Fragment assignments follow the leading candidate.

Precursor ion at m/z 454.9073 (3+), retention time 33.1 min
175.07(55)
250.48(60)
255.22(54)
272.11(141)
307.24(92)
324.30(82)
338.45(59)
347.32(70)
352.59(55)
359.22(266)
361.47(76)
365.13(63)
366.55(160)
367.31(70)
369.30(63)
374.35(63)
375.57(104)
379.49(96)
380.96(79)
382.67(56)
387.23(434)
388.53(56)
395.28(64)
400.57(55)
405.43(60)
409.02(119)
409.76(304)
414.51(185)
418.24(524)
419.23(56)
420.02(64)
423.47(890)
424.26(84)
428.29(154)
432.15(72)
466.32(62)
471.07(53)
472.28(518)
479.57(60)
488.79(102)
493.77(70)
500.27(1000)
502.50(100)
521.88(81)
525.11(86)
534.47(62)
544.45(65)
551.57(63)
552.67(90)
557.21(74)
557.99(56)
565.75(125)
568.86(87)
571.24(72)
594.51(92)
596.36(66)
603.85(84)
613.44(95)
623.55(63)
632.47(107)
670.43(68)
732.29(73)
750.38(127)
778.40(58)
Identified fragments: y1+ +R = 175.07 | y2+ +P = 272.11 | y3+ +S[Formyl] = 387.23 | y4+ +L = 500.27 | y5+ +L = 613.44 | y5++ = 307.24 | y6+ +G = 670.43 | y11++ = 603.85 | y12++ +G = 632.47 | b4+ = 395.28 | b7++ +SPN = 347.32 | b8+ +G = 750.38 | b8++ = 375.57 | b10++ +LL = 488.79 | y2-NH3+ = 255.22 | y5-NH3+ = 596.36 | b9-H2O++ = 423.47
Possible peptides:
1. VGTHSPNGLLS[Formyl]PR (90%)
Modified residues: formylation on S11
Formula: C58H95N19O19
Share of listed intensity explained: 42%
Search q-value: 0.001
Protein: Palmitoyl thioesterase CPT1C (Cpt1c, Q8BGD5)
Protein positions: 343-355
Measured neutral mass: 1361.700 Da

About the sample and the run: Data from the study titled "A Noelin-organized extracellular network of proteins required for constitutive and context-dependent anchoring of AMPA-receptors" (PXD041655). Organisms in this study: Mus musculus and Rattus norvegicus. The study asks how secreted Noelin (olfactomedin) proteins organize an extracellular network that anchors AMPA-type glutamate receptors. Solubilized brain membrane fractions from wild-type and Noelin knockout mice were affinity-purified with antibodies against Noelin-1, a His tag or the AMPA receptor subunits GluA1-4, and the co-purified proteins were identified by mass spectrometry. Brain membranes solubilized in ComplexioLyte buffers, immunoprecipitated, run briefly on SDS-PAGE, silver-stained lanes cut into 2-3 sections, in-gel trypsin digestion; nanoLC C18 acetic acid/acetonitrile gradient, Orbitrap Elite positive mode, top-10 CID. Recorded for this sample: method: Orbitrap Elite, nanoLC-MS/MS, CID top-10, positive; genotype: wild type; treatment: affinity purification with anti-GluA1-4 antibody mix. For digestion, trypsin was used. Dissociation method: CID. Fragment m/z values are accurate only to about 0.5.